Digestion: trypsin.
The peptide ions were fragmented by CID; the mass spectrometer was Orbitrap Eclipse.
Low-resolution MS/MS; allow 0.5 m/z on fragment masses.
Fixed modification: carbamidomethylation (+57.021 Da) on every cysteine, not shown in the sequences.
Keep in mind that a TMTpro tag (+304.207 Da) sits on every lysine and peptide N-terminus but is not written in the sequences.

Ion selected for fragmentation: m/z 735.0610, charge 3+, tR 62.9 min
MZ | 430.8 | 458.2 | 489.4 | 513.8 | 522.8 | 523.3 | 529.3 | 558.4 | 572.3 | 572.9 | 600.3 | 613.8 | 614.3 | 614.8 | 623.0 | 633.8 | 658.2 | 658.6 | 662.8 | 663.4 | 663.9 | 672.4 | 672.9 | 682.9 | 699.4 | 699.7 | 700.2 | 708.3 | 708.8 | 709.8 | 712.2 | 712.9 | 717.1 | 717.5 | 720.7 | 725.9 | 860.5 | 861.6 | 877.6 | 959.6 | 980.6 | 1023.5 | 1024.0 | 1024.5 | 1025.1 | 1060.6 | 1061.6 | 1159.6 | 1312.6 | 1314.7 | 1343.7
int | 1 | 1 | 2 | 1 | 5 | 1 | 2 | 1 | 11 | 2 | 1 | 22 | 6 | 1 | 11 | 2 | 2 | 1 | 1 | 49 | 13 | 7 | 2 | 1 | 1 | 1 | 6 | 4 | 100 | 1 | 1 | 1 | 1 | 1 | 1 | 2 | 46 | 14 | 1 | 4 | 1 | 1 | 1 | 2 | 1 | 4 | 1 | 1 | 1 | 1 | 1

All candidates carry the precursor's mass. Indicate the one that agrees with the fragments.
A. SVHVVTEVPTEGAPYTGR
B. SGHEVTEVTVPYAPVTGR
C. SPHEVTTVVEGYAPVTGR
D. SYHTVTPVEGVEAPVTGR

B, which is SGHEVTEVTVPYAPVTGR. Ion types: b and y; matched: 1 for A, 15 for B, 4 for C and 2 for D.

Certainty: firm, 99%
Ions assigned: 522.8 b7(2+) | 572.3 b8(2+) | 613.8 b9-18(2+) | 623.0 b9(2+) | 663.4 b10-18(2+) | 672.4 b10(2+) | 860.5 y8 | 861.6 y8+i | 959.6 y9 | 1060.6 y10 | 1061.6 y10+i